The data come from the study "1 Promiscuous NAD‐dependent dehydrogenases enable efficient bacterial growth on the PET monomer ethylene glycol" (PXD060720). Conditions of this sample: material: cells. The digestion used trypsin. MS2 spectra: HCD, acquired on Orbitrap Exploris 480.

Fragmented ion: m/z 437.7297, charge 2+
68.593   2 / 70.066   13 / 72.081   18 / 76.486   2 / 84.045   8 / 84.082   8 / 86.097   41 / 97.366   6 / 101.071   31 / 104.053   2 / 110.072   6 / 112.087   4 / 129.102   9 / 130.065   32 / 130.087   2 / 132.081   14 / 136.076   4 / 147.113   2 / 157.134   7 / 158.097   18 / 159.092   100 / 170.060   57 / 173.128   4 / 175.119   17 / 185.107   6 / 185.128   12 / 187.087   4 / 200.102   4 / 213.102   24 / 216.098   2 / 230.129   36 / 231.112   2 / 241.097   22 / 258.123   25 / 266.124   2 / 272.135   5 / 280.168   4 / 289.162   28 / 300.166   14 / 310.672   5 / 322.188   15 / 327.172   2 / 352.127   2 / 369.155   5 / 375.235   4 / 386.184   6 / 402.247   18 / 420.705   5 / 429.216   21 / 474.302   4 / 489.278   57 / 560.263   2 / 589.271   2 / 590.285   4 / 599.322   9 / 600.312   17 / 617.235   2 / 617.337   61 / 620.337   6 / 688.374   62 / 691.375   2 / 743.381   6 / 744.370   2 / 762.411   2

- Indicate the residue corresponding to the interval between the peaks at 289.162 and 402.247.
  Gap of 113.085 observed, consistent with residue mass 113.084 for leucine or isoleucine (L/I).

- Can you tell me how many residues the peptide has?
  Peptide length = 8 residues.

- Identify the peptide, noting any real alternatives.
  WAQSLGGR
Confidence: 0.99
Alternatives: none

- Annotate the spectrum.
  [(159.092, "imm W"), (688.374, "y7+"), (617.337, "y6+"), (489.278, "y5+"), (86.097, "imm L/I"), (230.129, "a2+"), (101.071, "imm Q"), (289.162, "y3+"), (258.123, "b2+"), (429.216, "parent-NH3++"), (402.247, "y4+"), (600.312, "y6-NH3+"), (175.119, "y1+"), (300.166, "y6-H2O++"), (599.322, "y6-H2O+"), (84.045, "imm Q-NH3"), (386.184, "b3+"), (272.135, "y3-NH3+"), (369.155, "b3-NH3+"), (200.102, "AQ internal"), (112.087, "imm R-NH3"), (216.098, "QS internal")]

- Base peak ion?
  At m/z 159.092: imm W, corresponding to the immonium ion of tryptophan.